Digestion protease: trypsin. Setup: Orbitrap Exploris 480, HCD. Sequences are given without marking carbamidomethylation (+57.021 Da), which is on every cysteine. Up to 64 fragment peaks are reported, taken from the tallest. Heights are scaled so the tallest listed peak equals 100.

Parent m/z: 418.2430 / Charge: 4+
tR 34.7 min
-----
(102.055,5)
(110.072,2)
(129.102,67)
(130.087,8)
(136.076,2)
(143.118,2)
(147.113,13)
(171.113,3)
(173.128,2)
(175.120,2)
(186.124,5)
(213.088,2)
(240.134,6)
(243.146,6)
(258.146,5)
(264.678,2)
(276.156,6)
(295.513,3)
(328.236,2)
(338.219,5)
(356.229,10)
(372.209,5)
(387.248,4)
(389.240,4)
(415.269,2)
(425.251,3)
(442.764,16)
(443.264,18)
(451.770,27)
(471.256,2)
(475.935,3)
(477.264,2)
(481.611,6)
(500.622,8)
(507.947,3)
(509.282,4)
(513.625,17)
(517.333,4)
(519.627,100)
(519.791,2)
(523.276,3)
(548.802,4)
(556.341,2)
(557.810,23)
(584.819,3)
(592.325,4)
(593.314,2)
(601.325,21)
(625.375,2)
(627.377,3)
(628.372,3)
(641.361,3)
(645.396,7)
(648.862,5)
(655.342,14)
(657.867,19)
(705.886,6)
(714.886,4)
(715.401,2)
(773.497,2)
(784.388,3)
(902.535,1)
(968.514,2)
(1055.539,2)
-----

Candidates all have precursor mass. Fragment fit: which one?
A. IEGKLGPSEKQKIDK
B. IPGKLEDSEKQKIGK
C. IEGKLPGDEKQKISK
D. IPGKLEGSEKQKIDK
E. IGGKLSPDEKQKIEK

E, which is IGGKLSPDEKQKIEK.

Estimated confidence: 99%
Matched peaks: y1 +K 147.11, y2 +E 276.16, y3 +I 389.24, y4 +K 517.33, y5 +Q 645.40, y6 +K 773.50, y6++ 387.25, y7 +E 902.54, y7++ 451.77, y8++ +D 509.28, y9++ +P 557.81, y9+++ 372.21, y10++ +S 601.33, y11++ +L 657.87, y12+++ +K 481.61, y13+++ +G 500.62, y14+++ +G 519.63, b2 +IG 171.11, b4 +GK 356.23, b6 +LS 556.34, b12++ 641.36, y1-H2O 129.10, y1-NH3 130.09, y2-H2O 258.15, y5-H2O 627.38, y5-NH3 628.37, y7-H2O++ 442.76, y9-H2O++ 548.80, y10-H2O++ 592.33, y11-H2O++ 648.86, b4-H2O 338.22, a2 143.12, a4 328.24, int. GK 186.12, int. PD 213.09, int. GGK 243.15, imm E 102.06